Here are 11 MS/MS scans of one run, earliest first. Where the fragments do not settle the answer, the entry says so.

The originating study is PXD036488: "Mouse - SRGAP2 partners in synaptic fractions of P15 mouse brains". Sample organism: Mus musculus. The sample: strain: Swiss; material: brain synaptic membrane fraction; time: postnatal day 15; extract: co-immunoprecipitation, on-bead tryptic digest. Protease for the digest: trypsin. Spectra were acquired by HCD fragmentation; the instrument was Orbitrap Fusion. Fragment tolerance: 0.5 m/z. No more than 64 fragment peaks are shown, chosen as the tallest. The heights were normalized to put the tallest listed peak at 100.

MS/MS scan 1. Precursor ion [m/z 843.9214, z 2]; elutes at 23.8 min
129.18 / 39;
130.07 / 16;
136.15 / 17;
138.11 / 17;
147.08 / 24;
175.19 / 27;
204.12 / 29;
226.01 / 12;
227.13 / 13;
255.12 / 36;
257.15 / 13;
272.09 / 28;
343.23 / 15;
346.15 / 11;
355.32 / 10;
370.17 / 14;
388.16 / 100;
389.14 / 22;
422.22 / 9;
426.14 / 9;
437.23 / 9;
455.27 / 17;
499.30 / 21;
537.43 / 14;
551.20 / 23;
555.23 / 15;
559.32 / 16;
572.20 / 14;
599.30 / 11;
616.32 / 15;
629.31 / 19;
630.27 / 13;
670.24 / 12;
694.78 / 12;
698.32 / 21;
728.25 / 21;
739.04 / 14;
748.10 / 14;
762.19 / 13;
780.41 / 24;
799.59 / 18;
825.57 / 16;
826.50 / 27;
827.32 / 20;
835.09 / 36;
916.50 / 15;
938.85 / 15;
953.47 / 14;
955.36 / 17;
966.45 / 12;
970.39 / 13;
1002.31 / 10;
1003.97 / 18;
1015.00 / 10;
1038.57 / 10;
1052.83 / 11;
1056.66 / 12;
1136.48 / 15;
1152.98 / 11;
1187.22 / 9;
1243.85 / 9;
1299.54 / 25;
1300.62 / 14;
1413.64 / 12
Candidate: KDTGTQTSGLFYPSGK (strong, 90%)
Modified residues: none; Backbone bonds with an ion: 6 of 15
Peak identities:
y1-18 129.18
imm Y 136.15
y1 147.08
y2 204.12
b2-18 226.01
b2-17 227.13
y4-18 370.17
y4 388.16
y4 isotope 389.14
y5 551.20
y6 698.32
precursor-18^2 835.09
y9 955.36
b11 1136.48
b12 1299.54
b12 isotope 1300.62

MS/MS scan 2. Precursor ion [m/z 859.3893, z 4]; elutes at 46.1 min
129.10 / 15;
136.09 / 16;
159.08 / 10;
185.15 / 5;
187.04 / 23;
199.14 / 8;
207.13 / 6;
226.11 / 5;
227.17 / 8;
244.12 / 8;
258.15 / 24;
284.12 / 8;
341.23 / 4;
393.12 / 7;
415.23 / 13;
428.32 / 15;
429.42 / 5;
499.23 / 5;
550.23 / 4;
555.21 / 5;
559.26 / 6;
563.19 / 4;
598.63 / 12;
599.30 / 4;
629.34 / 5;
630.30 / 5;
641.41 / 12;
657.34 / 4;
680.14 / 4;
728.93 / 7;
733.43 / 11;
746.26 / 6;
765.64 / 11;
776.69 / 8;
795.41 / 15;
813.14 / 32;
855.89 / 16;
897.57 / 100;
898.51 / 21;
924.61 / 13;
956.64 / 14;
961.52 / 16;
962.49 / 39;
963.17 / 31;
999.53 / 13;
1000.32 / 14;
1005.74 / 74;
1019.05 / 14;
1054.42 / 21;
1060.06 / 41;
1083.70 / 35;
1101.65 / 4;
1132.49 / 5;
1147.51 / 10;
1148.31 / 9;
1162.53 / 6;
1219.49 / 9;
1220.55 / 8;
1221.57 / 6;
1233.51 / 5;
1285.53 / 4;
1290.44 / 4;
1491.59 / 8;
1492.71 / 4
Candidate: GEAYENSDFKWADKPSGSPSFWNRDEASTR (very strong, 99%)
Modified residues: none; Backbone bonds with an ion: 11 of 29
Peak identities:
imm Y 136.09
imm W 159.08
b2 187.04
b3 258.15
b5 550.23
y5 563.19
y16^3 598.63
y10^2 or y17^3 641.41
y12^2 or b7-18 733.43
y20^3 765.64
y16^2 897.57
y24^3 924.61
y25-18^3 956.64
y17^2 961.52
y25^3 962.49
y26^3 1005.74
y18^2 1019.05
y19^2 1054.42
y27^3 1060.06
y28^3 1083.70
y20^2 1147.51

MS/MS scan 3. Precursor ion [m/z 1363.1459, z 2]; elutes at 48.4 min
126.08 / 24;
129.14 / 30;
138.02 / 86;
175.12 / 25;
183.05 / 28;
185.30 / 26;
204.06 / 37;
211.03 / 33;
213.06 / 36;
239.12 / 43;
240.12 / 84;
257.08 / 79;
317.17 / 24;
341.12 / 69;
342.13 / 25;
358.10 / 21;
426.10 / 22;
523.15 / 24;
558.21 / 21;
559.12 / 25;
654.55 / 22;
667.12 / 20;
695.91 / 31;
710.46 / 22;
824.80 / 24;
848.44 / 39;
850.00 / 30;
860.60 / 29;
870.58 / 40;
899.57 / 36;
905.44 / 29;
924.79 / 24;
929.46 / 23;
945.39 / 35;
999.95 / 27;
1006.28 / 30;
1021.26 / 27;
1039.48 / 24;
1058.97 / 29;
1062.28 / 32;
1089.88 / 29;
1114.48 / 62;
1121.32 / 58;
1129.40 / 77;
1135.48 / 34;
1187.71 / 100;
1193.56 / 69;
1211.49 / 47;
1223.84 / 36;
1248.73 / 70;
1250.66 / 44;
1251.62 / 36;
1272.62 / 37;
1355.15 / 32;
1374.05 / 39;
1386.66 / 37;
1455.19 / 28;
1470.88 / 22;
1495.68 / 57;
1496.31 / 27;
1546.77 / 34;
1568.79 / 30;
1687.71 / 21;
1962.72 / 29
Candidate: VLQKPSVFGSDSDDDETSVSESLQR (strong, 90%)
Modified residues: none; Backbone bonds with an ion: 9 of 24
Peak identities:
y1 175.12
a2 185.30
b2 213.06
b3 341.12
b16^2 860.60
b8 899.57
y8 905.44
y9 1006.28
y21^2 1129.40
y10 1135.48
y11 1250.66
y11 isotope 1251.62

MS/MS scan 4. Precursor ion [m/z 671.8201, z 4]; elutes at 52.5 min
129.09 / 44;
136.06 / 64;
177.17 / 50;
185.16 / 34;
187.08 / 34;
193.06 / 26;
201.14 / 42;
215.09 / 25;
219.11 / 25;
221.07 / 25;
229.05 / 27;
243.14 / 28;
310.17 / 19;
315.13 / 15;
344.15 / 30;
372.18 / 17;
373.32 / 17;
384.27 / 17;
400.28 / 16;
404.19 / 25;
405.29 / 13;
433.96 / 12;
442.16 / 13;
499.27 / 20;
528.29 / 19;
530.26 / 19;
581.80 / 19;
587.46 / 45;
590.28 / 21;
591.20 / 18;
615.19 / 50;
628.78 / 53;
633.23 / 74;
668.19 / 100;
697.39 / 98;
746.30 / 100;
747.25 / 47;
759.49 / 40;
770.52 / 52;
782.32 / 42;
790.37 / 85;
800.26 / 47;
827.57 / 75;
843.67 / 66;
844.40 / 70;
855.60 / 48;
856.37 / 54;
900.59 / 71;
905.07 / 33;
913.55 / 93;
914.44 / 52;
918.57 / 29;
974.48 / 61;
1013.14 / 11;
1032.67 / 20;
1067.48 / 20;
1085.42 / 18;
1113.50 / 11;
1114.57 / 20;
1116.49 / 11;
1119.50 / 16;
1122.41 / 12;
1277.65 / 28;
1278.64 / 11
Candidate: RSQSSSLLDMGNMSASDLDVADRTK (very strong, 99%)
Modified residues: none; Backbone bonds with an ion: 14 of 24
Peak identities:
a1 or y1-18 129.09
a3 344.15
b3 372.18
y3 404.19
b4-17 442.16
b5-18 528.29
b11^2 581.80
y5 590.28
b6-18 615.19
b6 633.23
b7 746.30
b7 isotope 747.25
y15^2 790.37
y24^3 843.67
y16^2 856.37
y17^2 913.55
b9 974.48
y9 1032.67
y21^2 1113.50
y10 1119.50
y12 1277.65
y12 isotope 1278.64

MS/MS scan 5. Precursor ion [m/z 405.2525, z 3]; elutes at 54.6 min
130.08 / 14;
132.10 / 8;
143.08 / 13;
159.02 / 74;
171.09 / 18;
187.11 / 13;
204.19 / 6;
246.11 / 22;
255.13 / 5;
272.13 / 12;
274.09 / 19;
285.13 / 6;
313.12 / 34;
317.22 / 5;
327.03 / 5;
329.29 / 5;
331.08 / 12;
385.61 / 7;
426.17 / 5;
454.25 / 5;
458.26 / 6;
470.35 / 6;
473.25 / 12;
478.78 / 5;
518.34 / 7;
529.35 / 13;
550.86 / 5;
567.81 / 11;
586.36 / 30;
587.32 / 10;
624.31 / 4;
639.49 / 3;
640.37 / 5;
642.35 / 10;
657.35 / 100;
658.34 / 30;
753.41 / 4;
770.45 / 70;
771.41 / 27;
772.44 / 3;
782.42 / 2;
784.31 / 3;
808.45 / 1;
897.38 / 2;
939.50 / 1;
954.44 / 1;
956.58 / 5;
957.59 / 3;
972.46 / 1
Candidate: LGSWLAIRIGK (very strong, 99%)
Modified residues: none; Backbone bonds with an ion: 9 of 10
Peak identities:
y1-17 130.08
a2 143.08
imm W 159.02
b2 171.09
y2-17 187.11
y2 204.19
y3 317.22
y6^2 329.29
y7^2 385.61
b4-18 426.17
y4 473.25
y8^2 478.78
y10^2 550.86
y5 586.36
y5 isotope 587.32
y6-17 640.37
y6 657.35
y6 isotope 658.34
y7-17 753.41
y7 770.45
y7 isotope 771.41
b8 897.38
y8 956.58
y8 isotope 957.59

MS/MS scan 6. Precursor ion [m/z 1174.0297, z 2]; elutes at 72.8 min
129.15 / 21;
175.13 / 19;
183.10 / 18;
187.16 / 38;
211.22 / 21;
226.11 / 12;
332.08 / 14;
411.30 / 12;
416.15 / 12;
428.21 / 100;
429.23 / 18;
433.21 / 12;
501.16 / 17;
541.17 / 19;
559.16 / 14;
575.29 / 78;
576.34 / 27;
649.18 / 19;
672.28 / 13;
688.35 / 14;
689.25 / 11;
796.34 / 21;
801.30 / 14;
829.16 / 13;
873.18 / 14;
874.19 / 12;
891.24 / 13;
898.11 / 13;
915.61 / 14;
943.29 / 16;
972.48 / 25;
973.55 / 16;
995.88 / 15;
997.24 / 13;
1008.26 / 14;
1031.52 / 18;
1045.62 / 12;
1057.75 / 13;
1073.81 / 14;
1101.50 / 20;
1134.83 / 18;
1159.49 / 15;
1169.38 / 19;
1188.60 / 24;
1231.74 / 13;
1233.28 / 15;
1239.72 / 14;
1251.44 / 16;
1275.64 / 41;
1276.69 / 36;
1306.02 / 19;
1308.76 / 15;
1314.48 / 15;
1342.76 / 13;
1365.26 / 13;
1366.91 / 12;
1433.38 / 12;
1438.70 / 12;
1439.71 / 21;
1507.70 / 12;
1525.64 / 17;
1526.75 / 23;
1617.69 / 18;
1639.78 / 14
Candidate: ESTDGSMNSYSSEGNLIFPGVR (very strong, 99%)
Modified residues: none; Backbone bonds with an ion: 13 of 21
Peak identities:
y1 175.13
y4 428.21
y4 isotope 429.23
b4 433.21
b6-18 559.16
y5 575.29
y5 isotope 576.34
y6 688.35
b9-18 891.24
y8 915.61
y9 972.48
y9 isotope 973.55
y10 1101.50
b11 1159.49
y11 1188.60
y12 1275.64
y12 isotope 1276.69
y13 1438.70
y14-18 1507.70
y14 1525.64
y15 1639.78

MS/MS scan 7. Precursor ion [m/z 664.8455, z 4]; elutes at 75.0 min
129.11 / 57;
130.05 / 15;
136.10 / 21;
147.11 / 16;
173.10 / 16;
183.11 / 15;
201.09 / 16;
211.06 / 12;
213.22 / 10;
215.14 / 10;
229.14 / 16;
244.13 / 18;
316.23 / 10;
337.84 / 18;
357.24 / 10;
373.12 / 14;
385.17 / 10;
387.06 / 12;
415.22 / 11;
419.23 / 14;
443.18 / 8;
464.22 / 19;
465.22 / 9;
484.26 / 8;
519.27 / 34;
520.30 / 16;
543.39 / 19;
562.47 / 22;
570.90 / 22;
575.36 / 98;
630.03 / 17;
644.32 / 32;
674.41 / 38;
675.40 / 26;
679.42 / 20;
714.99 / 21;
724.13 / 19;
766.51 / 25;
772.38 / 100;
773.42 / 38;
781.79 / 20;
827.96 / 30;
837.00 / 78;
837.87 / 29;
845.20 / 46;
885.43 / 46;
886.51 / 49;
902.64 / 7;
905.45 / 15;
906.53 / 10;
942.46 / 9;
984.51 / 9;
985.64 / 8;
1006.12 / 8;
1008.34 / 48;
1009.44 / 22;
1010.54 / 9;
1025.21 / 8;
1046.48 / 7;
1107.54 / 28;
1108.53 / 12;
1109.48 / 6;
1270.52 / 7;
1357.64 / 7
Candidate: KISSLDQLVEGESYVCGSIEPFKK (strong, 90%)
Modified residues: none; Backbone bonds with an ion: 10 of 23
Peak identities:
y1-18 129.11
imm Y 136.10
y1 147.11
b8^2 443.18
y4 519.27
y4 isotope 520.30
b6 644.32
y12^2 679.42
b14-18^2 766.51
b7 or y14^2 772.38
y15-18^2 827.96
y15^2 837.00
b8 885.43
y16^2 886.51
y8 905.45
y8 isotope 906.53
b9 984.51
b9 isotope 985.64
y9 1008.34
y9 isotope 1009.44
y10 1107.54
y10 isotope 1108.53
y11 1270.52
y12 1357.64

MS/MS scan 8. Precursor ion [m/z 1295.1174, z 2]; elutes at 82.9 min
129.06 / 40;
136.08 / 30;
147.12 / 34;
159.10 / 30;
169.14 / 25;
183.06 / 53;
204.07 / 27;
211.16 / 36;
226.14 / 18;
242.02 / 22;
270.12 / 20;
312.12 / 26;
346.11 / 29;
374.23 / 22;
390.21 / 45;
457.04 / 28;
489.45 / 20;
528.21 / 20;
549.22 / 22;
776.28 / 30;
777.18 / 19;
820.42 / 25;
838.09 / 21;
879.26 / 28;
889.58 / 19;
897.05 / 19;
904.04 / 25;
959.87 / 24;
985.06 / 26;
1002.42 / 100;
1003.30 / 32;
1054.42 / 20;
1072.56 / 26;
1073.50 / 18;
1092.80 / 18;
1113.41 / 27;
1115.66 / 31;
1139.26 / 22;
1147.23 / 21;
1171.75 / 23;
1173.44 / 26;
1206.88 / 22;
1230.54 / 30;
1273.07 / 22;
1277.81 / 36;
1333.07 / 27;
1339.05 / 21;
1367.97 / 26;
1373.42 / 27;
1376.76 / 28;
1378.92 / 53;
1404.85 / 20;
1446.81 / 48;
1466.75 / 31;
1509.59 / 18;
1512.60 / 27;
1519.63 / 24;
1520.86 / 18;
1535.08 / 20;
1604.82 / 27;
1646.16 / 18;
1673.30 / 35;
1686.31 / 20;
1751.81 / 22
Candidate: FSEPLYTFSASEDLPEGSEIGSVK (strong, 90%)
Modified residues: none; Backbone bonds with an ion: 10 of 23
Peak identities:
y1-18 129.06
imm Y 136.08
y1 147.12
b3-18 346.11
y4 390.21
y8 776.28
y8 isotope 777.18
b7-18 820.42
y10 1002.42
y10 isotope 1003.30
b9-18 1054.42
b9 1072.56
b9 isotope 1073.50
y21^2 1113.41
y11 1115.66
y12 or b11 1230.54
y14 1446.81
y16 1604.82
y17 1751.81

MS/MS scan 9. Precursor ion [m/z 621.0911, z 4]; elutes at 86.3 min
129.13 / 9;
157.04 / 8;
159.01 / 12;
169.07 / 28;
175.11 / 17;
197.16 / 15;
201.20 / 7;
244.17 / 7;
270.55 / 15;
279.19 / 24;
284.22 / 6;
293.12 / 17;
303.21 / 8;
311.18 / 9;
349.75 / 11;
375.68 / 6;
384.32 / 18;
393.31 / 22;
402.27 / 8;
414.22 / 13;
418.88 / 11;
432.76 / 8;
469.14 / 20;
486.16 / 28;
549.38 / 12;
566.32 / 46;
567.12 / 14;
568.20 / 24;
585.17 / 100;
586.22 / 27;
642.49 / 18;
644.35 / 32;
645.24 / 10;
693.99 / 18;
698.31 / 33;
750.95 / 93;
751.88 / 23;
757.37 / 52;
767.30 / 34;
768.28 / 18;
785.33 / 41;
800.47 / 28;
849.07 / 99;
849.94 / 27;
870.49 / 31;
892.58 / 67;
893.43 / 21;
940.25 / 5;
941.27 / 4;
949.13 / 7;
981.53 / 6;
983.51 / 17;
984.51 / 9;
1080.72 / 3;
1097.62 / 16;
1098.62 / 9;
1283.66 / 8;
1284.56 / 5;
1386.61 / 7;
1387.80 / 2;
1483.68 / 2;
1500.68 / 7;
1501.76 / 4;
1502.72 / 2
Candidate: KDQNVLSPVNCWNLLLNQVKR (very strong, 99%)
Modified residues: none; Backbone bonds with an ion: 17 of 20
Peak identities:
y1-18 157.04
imm W 159.01
y1 175.11
b2 244.17
b5^2 293.12
y2 303.21
b6^2 349.75
b7-18^2 or y3-18 384.32
b7^2 393.31
y3 402.27
b4-17 469.14
b4 486.16
y9^2 549.38
y14^3 566.32
b5-17 568.20
b5 585.17
b5 isotope 586.22
y10^2 642.49
y5 644.35
y5 isotope 645.24
y11^2 693.99
b6 698.31
y12^2 750.95
y6 757.37
b7-18 767.30
b7 785.33
y13^2 800.47
y14^2 849.07
y7 870.49
y15^2 892.58
y16^2 949.13
b9 981.53
y8 983.51
y8 isotope 984.51
y9 1097.62
y9 isotope 1098.62
y10 1283.66
y10 isotope 1284.56
y11 1386.61
y11 isotope 1387.80
y12-17 1483.68
y12 1500.68
y12 isotope 1501.76

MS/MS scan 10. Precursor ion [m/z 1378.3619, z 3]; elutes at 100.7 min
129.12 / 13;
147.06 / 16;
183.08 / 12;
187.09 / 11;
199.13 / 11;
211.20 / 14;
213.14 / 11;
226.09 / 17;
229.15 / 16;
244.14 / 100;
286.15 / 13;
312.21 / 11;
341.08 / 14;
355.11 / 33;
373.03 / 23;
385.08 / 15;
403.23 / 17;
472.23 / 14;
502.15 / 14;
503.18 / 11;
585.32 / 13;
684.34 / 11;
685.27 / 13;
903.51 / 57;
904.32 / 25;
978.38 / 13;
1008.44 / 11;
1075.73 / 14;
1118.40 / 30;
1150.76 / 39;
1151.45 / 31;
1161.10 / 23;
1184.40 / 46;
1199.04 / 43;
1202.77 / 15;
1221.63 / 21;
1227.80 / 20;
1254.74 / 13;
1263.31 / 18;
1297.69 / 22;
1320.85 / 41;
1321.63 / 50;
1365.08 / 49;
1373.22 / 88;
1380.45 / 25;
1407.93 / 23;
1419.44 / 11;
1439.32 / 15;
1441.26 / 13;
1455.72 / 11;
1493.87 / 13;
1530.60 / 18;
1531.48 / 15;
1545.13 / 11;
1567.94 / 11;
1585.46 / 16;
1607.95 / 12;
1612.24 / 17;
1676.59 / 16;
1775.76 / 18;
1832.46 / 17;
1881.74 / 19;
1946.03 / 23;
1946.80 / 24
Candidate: VLVLDDTNHERERLDQLFEMADQYQYQVVLVEPK (strong, 90%)
Modified residues: none; Backbone bonds with an ion: 16 of 33
Peak identities:
y1-18 129.12
y1 147.06
y3^2 187.09
b2 213.14
y2-18 226.09
y2 244.14
b3 312.21
y3-18 355.11
y3 373.03
y4 472.23
y5 585.32
y6 684.34
b15^2 903.51
b10-18 1118.40
b28^3 1150.76
y29^3 1199.04
y10 1202.77
b20^2 1227.80
b21^2 1263.31
b32^3 1297.69
b22^2 1320.85
y12 1493.87
b25^2 1530.60
b26^2 1612.24

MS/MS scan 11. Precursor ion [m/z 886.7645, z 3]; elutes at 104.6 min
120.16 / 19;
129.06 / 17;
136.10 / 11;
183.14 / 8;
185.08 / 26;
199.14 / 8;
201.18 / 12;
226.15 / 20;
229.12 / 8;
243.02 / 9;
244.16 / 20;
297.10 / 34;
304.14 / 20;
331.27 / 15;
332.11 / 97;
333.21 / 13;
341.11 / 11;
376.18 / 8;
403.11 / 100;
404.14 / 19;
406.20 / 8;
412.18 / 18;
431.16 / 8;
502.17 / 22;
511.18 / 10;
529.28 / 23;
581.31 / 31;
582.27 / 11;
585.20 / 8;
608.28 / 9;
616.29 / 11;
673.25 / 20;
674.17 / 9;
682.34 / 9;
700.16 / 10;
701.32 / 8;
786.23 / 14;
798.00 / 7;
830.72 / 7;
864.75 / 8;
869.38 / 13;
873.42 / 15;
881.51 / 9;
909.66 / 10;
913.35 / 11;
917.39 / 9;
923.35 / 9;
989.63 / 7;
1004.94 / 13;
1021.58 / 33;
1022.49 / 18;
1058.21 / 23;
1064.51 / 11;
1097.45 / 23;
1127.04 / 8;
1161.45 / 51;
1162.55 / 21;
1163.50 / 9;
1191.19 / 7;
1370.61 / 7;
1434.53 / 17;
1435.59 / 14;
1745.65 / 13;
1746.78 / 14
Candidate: [Acetyl]-AAFAVDPQAPTLGSEPM[Oxidation]MLGSPTSPK (moderate, 80%); [Acetyl]-AAFAVDPQAPTLGSEPMM[Oxidation]LGSPTSPK (very weak, 20%)
Peak identities, assuming the first:
imm F 120.16
y1-18 129.06
b2 185.08
y2-18 226.15
y2 244.16
a3 304.14
y3 331.27
b3 332.11
b4 403.11
b4 isotope 404.14
b5 502.17
y5-18 511.18
y5 529.28
y11^2 581.31
y6 616.29
y7 673.25
y7 isotope 674.17
y8 786.23
b16^2 798.00
y17^2 873.42
b9 913.35
y9 917.39
y20^2 1021.58
y10 1064.51
y11 1161.45
y11 isotope 1162.55
y14 1434.53
y14 isotope 1435.59
y17 1745.65
y17 isotope 1746.78